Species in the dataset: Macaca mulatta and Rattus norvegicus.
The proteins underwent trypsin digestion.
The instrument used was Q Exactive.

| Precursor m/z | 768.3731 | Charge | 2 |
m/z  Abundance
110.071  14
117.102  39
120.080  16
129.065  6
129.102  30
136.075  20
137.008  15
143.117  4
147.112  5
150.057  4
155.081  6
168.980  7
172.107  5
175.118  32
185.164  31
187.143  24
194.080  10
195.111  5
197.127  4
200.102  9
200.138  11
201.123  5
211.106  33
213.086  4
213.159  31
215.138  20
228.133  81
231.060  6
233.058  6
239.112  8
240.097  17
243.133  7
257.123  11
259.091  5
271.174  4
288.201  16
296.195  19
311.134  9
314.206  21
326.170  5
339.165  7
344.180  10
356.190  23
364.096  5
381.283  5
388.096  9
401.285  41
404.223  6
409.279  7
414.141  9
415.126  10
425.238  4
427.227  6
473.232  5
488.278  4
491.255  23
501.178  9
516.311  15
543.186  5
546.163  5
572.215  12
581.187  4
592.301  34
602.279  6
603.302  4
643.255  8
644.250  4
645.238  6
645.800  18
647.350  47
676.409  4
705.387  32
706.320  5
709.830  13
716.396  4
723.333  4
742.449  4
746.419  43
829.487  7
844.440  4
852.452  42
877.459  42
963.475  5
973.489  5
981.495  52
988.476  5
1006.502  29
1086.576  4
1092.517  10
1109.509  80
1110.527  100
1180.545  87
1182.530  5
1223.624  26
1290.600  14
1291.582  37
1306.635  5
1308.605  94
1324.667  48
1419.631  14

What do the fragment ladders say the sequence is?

The precursor at m/z 768.3731 with charge 2+ has a neutral mass of 1534.732 Da.

y series, C-terminal residue first, counted from water plus a proton (19.018):
y1 175.118: +156.100 = R
y2 288.201: +113.083 = L/I
y3 401.285: +113.084 = L/I
y4 516.311: +115.026 = D
y5 647.350: +131.039 = M
y6 746.419: +99.069 = V
y7 877.459: +131.040 = M
y8 1006.502: +129.043 = E
y9 1109.509: +103.007 = C
y10 1180.545: +71.036 = A
y11 1308.605: +128.060 = Q
Step from the final y ion to the whole peptide (MH+): 227.13 = possibly A + R, or L/I + N, or Q + V (order not shown)

From the N-terminus, the b series, with one proton (1.007) as its origin:
b2 228.133: +227.126 = possibly A + R, or L/I + N, or Q + V (order not shown)
b3 356.190: +128.057 = Q
b4 427.227: +71.037 = A

Together the steps give [227.126]QACEMVMDLLR, with each open stretch written as its mass. Read L as L or I.

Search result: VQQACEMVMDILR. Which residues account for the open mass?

The gap of 227.126 is VQ, calculated 227.127.
Its calculated mass is 1534.731 Da, and the precursor gives 1534.732.

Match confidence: secure, 99%
Interpreted peaks: internal-QA-CO 172.11, y1+ 175.12, internal-QA 200.10, a2+ 200.14, b2-NH3+ 211.11, b2+ 228.13, internal-CE 233.06, internal-QQ 257.12, y2-NH3+ 271.17, y2+ 288.20, b3-NH3+ 339.17, b3+ 356.19, internal-CEM 364.10, y3+ 401.29, b4+ 427.23, y4+ 516.31, y11-H2O++ 645.80, y5+ 647.35, y12-H2O++ 709.83, y6+ 746.42, y7+ 877.46, y8+ 1006.50, y9+ 1109.51, y10+ 1180.55, y11-H2O+ 1290.60, y11-NH3+ 1291.58, y11+ 1308.61, y12-NH3+ 1419.63